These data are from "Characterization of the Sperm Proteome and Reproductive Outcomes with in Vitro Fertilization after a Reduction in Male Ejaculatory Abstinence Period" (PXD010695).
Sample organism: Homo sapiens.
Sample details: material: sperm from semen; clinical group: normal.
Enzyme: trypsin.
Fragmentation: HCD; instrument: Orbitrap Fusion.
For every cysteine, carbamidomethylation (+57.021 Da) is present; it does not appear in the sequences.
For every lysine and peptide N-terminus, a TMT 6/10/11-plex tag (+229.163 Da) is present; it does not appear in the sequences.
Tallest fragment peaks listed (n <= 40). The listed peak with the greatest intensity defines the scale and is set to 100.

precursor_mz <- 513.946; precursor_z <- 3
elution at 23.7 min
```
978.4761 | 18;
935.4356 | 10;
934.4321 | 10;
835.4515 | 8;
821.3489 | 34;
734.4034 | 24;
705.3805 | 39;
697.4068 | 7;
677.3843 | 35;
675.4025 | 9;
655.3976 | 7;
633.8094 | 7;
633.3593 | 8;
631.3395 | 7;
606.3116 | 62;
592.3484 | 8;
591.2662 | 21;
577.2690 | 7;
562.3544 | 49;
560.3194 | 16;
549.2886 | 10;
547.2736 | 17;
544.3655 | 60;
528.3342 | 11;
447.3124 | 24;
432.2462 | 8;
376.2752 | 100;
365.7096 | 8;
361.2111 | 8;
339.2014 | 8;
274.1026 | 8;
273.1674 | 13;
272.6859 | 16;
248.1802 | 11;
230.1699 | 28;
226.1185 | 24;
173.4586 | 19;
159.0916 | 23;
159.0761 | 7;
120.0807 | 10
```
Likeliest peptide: MTSGVTGDWK
Confidence: confident, 99%
Not ruled out: none
Modified residues: only the fixed ones; Calculated monoisotopic mass: 1538.8169 Da; Explained intensity: 54%; Backbone bonds with an ion: 8 of 9; Protein's organism: Homo sapiens
Annotation: {"TG internal": 159.08, "imm. W": 159.09, "tag ion": 230.17, "y2-NH3²⁺": 273.17, "TGD internal": 274.10, "b1": 361.21, "y1": 376.28, "b3": 549.29, "y2": 562.35, "b4": 606.31, "y3": 677.38, "b5": 705.38, "y4": 734.40, "y5": 835.45, "b8": 978.48}